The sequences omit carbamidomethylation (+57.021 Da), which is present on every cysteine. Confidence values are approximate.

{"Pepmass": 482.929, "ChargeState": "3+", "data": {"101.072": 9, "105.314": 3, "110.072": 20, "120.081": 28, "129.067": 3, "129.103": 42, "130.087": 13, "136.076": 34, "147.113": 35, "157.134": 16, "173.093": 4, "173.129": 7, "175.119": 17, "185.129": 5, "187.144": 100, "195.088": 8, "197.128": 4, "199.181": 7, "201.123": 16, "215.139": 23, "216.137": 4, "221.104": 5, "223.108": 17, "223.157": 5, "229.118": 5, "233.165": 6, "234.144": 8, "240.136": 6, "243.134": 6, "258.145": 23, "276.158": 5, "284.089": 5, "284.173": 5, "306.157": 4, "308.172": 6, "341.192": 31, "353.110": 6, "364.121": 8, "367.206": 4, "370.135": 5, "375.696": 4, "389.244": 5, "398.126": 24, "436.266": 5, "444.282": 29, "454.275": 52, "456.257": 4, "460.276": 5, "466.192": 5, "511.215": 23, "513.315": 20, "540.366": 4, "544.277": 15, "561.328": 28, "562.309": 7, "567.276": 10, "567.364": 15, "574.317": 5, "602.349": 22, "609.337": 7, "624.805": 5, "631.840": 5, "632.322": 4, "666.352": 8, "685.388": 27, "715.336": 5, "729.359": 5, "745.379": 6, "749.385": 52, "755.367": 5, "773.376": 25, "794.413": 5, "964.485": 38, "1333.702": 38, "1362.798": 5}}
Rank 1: LADRESTITALEK
Estimated probability: 0.99
Modified residues: none | Chemical formula: C61H107N17O23 | Monoisotopic mass: 1445.7726 Da | Matched intensity: 24% | Order taken from the database: E5-T7
Peak identities: 129.103 = y1-H2O; 130.087 = y1-NH3; 147.113 = y1; 157.134 = a2; 185.129 = b2; 258.145 = y2-H2O; 276.158 = y2; 389.244 = y3; 456.257 = b4; 460.276 = y4; 561.328 = y5; 574.317 = y10^2; 631.840 = y11^2; 755.367 = b7-H2O; 773.376 = b7; 1333.702 = y12

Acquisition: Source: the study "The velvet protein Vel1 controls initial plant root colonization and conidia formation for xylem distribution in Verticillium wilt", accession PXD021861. Organism of origin: Verticillium dahliae JR2. Recorded for this sample: strain: JR2; material: mycelium; medium: potato dextrose medium; time: 72 h growth; extract: GFP-Trap affinity pull-down. The sample was digested using trypsin. The experiment used Q Exactive HF as its mass spectrometer. Processing: isotope clusters collapsed and converted to charge 1; other peaks left as measured.